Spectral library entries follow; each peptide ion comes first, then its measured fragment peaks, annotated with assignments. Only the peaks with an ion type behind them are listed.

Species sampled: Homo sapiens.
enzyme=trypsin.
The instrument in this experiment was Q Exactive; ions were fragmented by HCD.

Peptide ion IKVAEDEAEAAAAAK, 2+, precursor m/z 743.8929
(129.103 : 100.0) = y1-H2O, (130.087 : 7.9) = y1-NH3, (147.114 : 11.2) = y1, (218.151 : 8.9) = y2
(242.187 : 16.9) = b2, (289.188 : 6.5) = y3, (316.116 : 4.5) = int(AED), (341.255 : 8.3) = b3
(360.226 : 7.3) = y4, (431.263 : 5.8) = y5, (445.157 : 4.1) = int(AEDE), (502.300 : 4.7) = y6
(631.343 : 3.9) = y7, (687.350 : 8.5) = y14^2, (702.374 : 3.6) = y8, (946.453 : 5.9) = y10
(1075.488 : 4.6) = y11, (1146.536 : 9.5) = y12, (1245.608 : 10.8) = y13
Probability correct: 99%